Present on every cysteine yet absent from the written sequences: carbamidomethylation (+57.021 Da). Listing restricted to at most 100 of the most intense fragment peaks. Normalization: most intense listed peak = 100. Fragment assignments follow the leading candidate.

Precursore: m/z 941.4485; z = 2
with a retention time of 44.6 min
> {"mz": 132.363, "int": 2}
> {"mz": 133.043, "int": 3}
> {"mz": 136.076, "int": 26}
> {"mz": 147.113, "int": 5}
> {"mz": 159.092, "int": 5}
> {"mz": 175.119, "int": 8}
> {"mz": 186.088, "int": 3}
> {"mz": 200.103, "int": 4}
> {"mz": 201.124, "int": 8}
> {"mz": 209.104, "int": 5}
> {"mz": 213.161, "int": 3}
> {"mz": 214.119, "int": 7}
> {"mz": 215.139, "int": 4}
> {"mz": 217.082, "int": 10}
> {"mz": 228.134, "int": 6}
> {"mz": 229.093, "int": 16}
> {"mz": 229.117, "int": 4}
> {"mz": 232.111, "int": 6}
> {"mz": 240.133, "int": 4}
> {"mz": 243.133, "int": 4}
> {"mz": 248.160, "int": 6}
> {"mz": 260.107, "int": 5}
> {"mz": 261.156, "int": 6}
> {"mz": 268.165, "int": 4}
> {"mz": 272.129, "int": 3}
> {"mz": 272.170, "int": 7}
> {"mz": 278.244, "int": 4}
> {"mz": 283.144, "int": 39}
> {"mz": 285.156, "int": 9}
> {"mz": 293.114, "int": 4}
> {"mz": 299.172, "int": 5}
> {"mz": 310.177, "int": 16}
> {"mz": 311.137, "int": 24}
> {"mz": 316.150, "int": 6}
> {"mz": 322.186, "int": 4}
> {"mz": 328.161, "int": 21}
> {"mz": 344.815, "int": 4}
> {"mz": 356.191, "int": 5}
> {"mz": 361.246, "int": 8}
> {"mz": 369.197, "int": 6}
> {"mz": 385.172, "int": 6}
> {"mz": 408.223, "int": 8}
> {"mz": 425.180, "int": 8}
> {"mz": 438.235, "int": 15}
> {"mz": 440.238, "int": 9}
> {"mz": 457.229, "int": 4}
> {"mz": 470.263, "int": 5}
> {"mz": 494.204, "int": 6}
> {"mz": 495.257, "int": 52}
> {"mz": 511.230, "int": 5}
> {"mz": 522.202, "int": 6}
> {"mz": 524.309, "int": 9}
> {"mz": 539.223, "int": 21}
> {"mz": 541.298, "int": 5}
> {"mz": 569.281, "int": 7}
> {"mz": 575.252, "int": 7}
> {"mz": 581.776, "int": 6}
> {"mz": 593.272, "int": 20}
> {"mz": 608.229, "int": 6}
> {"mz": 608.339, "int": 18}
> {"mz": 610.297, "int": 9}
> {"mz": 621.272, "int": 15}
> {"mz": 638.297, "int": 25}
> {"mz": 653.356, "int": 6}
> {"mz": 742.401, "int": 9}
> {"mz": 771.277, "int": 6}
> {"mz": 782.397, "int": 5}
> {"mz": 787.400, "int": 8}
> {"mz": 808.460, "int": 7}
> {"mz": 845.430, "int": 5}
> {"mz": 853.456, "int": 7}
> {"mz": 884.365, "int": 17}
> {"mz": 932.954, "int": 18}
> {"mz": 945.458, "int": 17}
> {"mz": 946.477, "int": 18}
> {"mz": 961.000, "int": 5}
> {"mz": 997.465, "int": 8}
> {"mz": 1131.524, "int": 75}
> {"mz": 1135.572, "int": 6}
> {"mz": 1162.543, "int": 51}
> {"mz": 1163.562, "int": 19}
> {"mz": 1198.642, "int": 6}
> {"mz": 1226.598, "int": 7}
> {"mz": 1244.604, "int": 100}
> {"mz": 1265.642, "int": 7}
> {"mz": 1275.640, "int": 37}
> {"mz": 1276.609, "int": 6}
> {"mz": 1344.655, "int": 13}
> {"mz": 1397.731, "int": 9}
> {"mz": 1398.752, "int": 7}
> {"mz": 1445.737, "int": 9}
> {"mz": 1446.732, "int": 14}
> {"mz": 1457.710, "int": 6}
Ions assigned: 147.113 (y1), 248.160 (y2), 361.246 (y3), 524.309 (y4), 653.356 (y5), 782.397 (y6), 945.458 (y7), 1131.524 (y9), 1244.604 (y10), 1457.710 (y12), 311.137 (b2), 425.180 (b3), 539.223 (b4), 638.297 (b5), 1226.598 (y10-18), 522.202 (b4-17), 621.272 (b5-17), 283.144 (a2), 511.230 (a4), 610.297 (a5), 328.161 (int NNV), 136.076 (immonium Y)
Likeliest peptide: FYNNVLGEYEEYITK, confident, 99%
Mods: none | Elemental formula: C88H124N18O28 | Calculated mass: 1880.8832 Da | Precursor error: -0.4 ppm | Explained intensity: 41% | Bonds covered: 12 of 14 | Protein match: Ornithine aminotransferase, mitochondrial (OAT, P04181) | Position in protein: 115-129 | Taxon: Homo sapiens

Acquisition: The sample analysed here came from Homo sapiens. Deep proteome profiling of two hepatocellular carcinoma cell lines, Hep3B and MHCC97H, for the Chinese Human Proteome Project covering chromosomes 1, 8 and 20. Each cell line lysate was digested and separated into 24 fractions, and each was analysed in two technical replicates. Conditions of this sample: run type: fraction series; strain: Hep3B; material: cells; health: hepatocellular carcinoma; method: Q Exactive, data-dependent LC-MS/MS; fraction: fraction 8. Dissociation method: HCD.